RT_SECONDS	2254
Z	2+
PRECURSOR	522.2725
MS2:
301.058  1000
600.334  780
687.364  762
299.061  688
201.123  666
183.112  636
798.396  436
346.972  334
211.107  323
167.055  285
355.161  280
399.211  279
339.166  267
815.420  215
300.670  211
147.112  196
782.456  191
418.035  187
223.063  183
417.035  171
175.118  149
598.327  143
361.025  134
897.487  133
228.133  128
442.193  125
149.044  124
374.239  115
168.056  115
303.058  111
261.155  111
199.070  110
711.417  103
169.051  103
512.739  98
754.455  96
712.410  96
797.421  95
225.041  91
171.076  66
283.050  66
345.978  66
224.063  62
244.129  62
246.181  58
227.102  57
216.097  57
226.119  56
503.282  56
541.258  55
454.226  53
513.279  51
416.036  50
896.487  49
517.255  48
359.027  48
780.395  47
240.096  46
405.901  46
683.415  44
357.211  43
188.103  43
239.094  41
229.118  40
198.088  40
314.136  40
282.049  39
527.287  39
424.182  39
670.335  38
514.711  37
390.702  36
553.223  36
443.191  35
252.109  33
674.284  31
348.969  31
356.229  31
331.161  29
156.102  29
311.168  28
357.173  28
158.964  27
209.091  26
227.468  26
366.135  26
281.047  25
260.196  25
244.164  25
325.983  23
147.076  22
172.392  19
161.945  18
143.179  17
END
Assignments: 147.112 -> y1, 201.123 -> a2, 211.107 -> b2-18, 229.118 -> b2, 246.181 -> y2, 300.670 -> y5^2+, 314.136 -> SPE internal, 339.166 -> b3-18, 355.161 -> PEQ internal, 356.229 -> y3-18, 357.173 -> b3, 357.211 -> y3-17, 374.239 -> y3, 399.211 -> y7-18^2+, 442.193 -> QSPE internal, 454.226 -> PEQV internal, 503.282 -> y4, 541.258 -> b5, 600.334 -> y5, 670.335 -> y6-17, 687.364 -> y6, 797.421 -> y7-18, 798.396 -> y7-17, 815.420 -> y7, 896.487 -> y8-18
Match: EVQSPEQVK
Estimated confidence: secure
Other contenders: none
Modifications: none; Precursor mass error: +0.9 ppm; Measured neutral mass: 1042.530 Da

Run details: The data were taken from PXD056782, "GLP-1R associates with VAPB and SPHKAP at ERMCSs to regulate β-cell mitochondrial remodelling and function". The biological source of the sample is Rattus norvegicus. The study asks how the activated GLP-1 receptor in pancreatic beta cells links to mitochondrial remodelling. Anti-FLAG co-immunoprecipitates from rat INS-1 832/3 cells stably expressing SNAP/FLAG-tagged human GLP-1R were analysed by label-free LC-MS/MS to define receptor interactors under vehicle versus brief agonist stimulation. Experimental condition: material: beta cell line (insulinoma cells); extract: anti-FLAG co-immunoprecipitate, on-bead tryptic digest. Digestion of the proteins employed trypsin. MS2 spectra: HCD, acquired on Q Exactive.